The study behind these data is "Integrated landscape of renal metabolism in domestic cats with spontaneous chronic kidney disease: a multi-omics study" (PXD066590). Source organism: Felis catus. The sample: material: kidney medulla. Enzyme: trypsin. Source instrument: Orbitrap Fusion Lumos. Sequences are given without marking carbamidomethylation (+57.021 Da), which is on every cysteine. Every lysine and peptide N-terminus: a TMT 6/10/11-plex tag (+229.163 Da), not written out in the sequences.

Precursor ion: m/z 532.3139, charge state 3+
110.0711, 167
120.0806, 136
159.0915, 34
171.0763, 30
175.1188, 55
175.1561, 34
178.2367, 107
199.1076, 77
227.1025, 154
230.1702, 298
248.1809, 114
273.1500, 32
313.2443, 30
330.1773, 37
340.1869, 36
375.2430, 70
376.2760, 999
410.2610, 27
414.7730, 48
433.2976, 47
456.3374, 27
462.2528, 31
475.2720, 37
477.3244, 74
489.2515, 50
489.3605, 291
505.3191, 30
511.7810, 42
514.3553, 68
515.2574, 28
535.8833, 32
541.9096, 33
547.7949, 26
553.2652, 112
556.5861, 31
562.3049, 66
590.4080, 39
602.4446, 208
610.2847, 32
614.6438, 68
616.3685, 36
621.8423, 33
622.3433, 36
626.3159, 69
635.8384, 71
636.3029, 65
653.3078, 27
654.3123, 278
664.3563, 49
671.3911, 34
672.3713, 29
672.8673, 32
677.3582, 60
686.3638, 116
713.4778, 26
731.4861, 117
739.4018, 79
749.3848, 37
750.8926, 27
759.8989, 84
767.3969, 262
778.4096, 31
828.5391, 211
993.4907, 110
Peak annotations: {"376.2760": "y1 +K", "489.3605": "y2 +L", "602.4446": "y3 +I", "731.4861": "y4 +E", "828.5391": "y5 +P", "414.7730": "y5++", "553.2652": "b2 +YC", "654.3123": "b3 +T", "767.3969": "b4 +L", "993.4907": "b6 +PE", "713.4778": "y4-H2O", "636.3029": "b3-H2O", "749.3848": "b4-H2O", "626.3159": "a3", "739.4018": "a4", "199.1076": "PE-CO internal", "227.1025": "PE internal", "340.1869": "LPE internal", "230.1702": "intact tag"}
Putative peptide: YCTLPEILK, high, 99%
Calculated monoisotopic mass: 1593.9206 Da | Mass error: -0.5 ppm | Bonds covered: 7 of 8 | Source protein: phytanoyl-CoA dioxygenase (PHYH, A0ABI7XLN2)